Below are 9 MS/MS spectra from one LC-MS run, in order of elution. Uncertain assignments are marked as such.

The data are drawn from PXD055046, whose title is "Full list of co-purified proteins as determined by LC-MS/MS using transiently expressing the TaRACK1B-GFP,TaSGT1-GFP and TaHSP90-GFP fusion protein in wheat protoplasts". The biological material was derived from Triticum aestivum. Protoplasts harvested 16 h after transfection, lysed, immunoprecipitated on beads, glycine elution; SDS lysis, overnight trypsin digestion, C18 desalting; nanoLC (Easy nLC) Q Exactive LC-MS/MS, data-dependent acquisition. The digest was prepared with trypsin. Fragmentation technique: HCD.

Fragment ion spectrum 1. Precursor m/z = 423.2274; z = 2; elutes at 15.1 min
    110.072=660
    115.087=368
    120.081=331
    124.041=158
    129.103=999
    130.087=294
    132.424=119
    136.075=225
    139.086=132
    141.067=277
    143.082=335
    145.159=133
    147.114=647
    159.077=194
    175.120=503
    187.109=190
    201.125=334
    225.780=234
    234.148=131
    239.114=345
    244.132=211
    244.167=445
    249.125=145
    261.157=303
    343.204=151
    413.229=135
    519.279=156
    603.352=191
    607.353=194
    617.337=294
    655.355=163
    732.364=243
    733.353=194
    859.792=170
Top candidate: unknown

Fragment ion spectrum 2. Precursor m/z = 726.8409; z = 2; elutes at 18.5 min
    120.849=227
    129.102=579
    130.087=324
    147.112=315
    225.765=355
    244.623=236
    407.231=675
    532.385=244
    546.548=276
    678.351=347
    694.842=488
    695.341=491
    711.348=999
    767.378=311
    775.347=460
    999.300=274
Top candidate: not identified

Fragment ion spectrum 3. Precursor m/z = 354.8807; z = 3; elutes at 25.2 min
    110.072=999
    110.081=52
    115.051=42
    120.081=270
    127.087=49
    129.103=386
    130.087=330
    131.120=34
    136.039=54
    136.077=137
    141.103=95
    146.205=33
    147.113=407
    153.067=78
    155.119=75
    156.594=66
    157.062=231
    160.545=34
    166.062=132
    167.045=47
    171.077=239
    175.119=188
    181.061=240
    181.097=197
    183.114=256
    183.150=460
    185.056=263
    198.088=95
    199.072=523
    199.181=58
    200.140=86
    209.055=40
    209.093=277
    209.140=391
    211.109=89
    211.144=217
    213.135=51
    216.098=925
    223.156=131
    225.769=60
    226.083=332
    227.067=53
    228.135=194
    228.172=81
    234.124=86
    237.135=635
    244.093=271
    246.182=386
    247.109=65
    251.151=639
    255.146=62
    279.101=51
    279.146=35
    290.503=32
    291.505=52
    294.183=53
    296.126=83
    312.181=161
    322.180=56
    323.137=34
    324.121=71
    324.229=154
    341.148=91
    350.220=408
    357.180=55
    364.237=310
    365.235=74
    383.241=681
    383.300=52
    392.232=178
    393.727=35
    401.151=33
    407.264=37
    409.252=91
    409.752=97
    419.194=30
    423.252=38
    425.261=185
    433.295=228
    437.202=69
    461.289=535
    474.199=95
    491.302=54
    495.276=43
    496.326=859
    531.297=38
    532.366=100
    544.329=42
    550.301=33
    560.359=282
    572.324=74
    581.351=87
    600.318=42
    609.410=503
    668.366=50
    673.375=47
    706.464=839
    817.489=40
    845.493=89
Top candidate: INEPILHVK
Certainty: 98%
Fragment annotation: imm(H) 110.072, y4+ 496.326, y6+ 706.464, y3+ 383.241, int. PILH 461.289, y5+ 609.410, int. LHV 350.220, y1+ 147.113, y1-H2O+ 129.103, y2+ 246.182, y1-NH3+ 130.087, int. ILH 364.237, int. PILHV 560.359, b2+ 228.135, int. PIL 324.229, int. NEP 341.148, y7-H2O++ 409.252, b2-NH3+ 211.109, a2+ 200.140, y2-H2O+ 228.172, b4-NH3+ 437.202, b3+ 357.180, y7-H2O+ 817.489, int. NEP-H2O 323.137

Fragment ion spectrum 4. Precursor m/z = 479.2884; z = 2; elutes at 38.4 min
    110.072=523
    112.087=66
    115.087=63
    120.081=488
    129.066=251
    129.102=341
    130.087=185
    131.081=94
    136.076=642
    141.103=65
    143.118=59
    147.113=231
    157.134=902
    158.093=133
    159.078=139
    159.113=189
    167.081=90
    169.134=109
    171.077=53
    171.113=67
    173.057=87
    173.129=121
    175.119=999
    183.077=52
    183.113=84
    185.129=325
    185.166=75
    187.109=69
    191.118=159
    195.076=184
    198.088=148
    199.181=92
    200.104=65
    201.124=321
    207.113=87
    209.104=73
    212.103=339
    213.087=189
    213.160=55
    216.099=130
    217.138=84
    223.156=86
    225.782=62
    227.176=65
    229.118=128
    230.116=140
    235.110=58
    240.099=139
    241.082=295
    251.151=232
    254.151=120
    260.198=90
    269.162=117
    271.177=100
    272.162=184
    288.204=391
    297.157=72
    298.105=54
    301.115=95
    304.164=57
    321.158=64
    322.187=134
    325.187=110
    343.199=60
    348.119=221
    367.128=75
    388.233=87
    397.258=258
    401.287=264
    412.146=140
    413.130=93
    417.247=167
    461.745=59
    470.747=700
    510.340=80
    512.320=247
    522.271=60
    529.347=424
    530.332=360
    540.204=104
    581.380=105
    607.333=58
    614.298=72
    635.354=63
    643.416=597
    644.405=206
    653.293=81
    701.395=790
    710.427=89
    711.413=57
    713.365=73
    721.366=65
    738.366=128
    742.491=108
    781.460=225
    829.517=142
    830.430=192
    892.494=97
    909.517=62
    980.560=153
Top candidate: GASVLLLER
Certainty: 98%
Fragment annotation: y1+ 175.119, y5+ 643.416, y4+ 530.332, b2+ 129.066, y4-H2O+ 512.320, y3+ 417.247, b3-H2O+ 198.088, y7+ 829.517, y1-NH3+ 158.093, b3+ 216.099, y6+ 742.491, b4-H2O+ 297.157, imm(R-NH3) 112.087, y2+ 304.164

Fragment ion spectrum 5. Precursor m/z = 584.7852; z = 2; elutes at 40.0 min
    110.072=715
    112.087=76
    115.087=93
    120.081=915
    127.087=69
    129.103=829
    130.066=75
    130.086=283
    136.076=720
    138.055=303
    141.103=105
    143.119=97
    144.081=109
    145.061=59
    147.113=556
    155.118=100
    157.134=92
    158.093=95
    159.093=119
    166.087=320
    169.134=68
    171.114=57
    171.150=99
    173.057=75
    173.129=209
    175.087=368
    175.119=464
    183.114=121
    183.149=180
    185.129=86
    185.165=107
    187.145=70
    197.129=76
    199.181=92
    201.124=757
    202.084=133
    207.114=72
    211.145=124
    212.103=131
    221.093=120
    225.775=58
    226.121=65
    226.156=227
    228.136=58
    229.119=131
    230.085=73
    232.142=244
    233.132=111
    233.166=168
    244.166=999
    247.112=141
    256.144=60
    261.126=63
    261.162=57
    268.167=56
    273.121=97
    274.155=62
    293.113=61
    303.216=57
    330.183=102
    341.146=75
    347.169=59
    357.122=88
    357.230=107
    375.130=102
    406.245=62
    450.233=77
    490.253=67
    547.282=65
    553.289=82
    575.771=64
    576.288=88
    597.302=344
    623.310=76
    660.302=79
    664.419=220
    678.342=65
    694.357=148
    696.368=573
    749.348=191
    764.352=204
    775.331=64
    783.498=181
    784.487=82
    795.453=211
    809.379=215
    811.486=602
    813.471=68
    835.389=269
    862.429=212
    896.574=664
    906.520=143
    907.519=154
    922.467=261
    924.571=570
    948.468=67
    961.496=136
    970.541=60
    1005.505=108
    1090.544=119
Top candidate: YGLASMQGWR
Certainty: 70%
Competing matches: another sequence or form, probability 30%
Fragment annotation: imm(Y) 136.076, y1+ 175.119, y7+ 835.389, y6+ 764.352, b2+ 221.093, imm(W) 159.093, y1-NH3+ 158.093, imm(R-NH3) 112.087, y8+ 948.468
Probable co-eluting peptide: DISNAYEVLSDDEKR [z=3] - b2+ 229.119, y2+ 303.216, y4+ 547.282, y6+ 749.348, y7+ 862.429, y8+ 961.496, y9+ 1090.544

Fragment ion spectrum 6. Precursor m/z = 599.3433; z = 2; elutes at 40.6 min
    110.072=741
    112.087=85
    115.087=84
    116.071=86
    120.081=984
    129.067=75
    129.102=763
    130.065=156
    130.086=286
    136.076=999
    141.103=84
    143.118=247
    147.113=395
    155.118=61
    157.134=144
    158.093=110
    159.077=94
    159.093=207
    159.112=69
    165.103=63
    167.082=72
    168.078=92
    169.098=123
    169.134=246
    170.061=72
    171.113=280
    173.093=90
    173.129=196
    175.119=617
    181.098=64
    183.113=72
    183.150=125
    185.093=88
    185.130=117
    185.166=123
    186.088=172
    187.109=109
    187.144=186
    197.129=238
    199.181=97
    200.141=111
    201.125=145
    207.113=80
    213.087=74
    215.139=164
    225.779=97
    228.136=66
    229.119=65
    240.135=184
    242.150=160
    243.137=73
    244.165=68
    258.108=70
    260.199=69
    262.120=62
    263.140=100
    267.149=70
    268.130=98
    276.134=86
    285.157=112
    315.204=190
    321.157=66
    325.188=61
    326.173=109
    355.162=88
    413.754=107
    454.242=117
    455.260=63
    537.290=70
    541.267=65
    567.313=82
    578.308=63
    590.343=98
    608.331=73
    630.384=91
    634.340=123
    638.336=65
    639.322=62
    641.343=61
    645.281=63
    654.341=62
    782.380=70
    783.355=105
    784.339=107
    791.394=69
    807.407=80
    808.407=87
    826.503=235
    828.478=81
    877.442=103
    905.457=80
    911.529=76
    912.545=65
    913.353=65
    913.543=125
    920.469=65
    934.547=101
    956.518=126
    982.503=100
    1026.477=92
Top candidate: QGVSPVEQILK
Certainty: 90%
Fragment annotation: y1-H2O+ 129.102, y1+ 147.113, y1-NH3+ 130.086, y7+ 826.503, b2+ 186.088, y8+ 913.543, b3+ 285.157, a2+ 158.093, y7++ 413.754, b3-NH3+ 268.130, p-H2O++ 590.343, b2-H2O+ 168.078, y5+ 630.384, b4-NH3+ 355.162, b8-H2O+ 807.407, b3-H2O+ 267.149, y2+ 260.199, b9-H2O+ 920.469

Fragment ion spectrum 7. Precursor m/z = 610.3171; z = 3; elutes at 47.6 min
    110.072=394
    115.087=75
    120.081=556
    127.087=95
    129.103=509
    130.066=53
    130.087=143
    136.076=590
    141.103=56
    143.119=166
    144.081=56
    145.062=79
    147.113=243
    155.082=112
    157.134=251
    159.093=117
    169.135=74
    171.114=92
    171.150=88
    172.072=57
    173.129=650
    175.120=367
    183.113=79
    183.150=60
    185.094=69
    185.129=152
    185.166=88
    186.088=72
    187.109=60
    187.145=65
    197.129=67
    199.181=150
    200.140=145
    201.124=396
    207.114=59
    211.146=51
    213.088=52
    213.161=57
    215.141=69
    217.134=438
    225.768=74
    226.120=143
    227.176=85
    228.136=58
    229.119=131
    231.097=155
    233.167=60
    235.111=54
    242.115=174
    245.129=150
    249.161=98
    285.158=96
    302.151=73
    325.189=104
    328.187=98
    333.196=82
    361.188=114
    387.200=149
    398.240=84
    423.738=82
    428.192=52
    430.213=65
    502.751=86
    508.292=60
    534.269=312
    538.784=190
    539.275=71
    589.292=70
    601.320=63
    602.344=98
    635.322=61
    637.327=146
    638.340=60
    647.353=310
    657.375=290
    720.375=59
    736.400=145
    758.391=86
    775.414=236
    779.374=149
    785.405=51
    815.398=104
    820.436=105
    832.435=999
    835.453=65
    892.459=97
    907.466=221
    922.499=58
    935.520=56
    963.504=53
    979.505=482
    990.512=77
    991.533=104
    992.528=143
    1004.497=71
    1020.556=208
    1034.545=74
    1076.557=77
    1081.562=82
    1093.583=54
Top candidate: unknown

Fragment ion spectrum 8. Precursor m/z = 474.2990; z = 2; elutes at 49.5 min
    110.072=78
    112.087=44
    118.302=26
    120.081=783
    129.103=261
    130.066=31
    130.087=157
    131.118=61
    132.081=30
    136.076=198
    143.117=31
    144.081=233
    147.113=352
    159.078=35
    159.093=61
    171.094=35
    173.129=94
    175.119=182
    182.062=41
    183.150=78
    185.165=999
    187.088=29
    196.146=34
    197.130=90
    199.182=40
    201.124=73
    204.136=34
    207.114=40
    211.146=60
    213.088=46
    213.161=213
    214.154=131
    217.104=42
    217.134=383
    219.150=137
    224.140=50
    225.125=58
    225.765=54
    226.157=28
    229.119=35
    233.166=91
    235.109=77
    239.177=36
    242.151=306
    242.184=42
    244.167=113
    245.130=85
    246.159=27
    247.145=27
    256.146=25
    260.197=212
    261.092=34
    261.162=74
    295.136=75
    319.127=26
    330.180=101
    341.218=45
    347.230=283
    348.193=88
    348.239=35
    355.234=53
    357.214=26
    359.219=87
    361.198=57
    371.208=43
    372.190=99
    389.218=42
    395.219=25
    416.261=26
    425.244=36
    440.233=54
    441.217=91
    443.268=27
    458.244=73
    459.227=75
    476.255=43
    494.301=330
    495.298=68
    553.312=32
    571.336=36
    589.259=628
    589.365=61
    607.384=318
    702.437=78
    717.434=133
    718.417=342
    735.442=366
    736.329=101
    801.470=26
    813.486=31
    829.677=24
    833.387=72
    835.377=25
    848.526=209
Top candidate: VLQIFSLK
Certainty: 50%
Competing matches: VLQLFSLK, probability 50%
Fragment annotation for the first candidate: a2+ 185.165, imm(F) 120.081, y6+ 735.442, y1+ 147.113, y6-NH3+ 718.417, y4+ 494.301, y5+ 607.384, int. LQ 242.151, y3+ 347.230, y1-H2O+ 129.103, b2+ 213.161, y2+ 260.197, y7+ 848.526, y1-NH3+ 130.087, y6-H2O+ 717.434, int. LQ-CO 214.154, int. IFS-H2O 330.180, int. SL-CO 173.129, int. IF-CO 233.166, int. IFS 348.193, y6-H2O++ 359.219, int. FS 235.109, int. IF 261.162, int. SL 201.124, int. LQI 355.234, b3+ 341.218, int. QIFS 476.255, int. QIF 389.218, int. FS-CO 207.114

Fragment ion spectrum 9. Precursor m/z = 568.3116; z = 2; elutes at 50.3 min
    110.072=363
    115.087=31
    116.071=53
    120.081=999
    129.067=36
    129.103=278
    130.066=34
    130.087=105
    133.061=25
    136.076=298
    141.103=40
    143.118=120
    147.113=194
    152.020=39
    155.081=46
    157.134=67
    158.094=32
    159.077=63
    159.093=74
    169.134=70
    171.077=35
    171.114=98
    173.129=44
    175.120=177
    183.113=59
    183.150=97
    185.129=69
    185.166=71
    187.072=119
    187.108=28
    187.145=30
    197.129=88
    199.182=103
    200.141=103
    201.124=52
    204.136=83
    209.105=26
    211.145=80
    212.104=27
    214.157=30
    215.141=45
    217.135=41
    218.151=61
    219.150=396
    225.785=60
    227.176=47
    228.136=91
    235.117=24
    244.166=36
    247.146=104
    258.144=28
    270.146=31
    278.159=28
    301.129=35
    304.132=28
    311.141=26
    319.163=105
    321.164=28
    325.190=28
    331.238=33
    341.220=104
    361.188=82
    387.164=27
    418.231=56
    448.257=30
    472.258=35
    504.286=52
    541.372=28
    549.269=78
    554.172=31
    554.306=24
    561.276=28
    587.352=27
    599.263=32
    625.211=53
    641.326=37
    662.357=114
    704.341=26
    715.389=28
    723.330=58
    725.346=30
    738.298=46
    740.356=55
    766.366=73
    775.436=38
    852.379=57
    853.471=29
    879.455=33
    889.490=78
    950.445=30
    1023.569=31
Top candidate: unknown